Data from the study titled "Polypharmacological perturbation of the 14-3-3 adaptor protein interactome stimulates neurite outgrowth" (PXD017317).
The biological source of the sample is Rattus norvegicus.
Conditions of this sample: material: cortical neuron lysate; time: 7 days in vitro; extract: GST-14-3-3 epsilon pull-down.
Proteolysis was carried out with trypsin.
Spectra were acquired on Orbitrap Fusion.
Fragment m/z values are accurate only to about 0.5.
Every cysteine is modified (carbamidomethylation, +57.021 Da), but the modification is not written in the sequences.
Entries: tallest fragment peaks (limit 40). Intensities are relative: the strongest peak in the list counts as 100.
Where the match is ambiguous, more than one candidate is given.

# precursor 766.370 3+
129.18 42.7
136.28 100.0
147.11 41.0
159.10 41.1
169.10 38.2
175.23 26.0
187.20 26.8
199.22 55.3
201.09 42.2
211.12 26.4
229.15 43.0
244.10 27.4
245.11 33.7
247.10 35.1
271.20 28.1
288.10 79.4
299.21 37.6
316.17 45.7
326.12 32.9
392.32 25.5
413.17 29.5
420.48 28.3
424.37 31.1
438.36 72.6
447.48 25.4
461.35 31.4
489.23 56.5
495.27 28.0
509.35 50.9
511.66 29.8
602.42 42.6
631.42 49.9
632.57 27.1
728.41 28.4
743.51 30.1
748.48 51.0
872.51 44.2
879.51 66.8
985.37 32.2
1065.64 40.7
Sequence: LMDEAAPPMYIWEQLASGFK
Match probability: 90%
PTMs: none; Formula: C106H157N23O30S2; Calculated mass: 2296.0908 Da; Intensity explained: 44%; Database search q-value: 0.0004
Fragment annotation:
y1	147.11
y4	438.36
y5	509.35
y8	879.51
y9	1065.64
b2	245.11
b4	489.23
b6	631.42
b7	728.41
b8++	413.17
y1-H2O	129.18
y4-H2O	420.48
imm(Y)	136.28
imm(W)	159.10
b6 isotope	632.57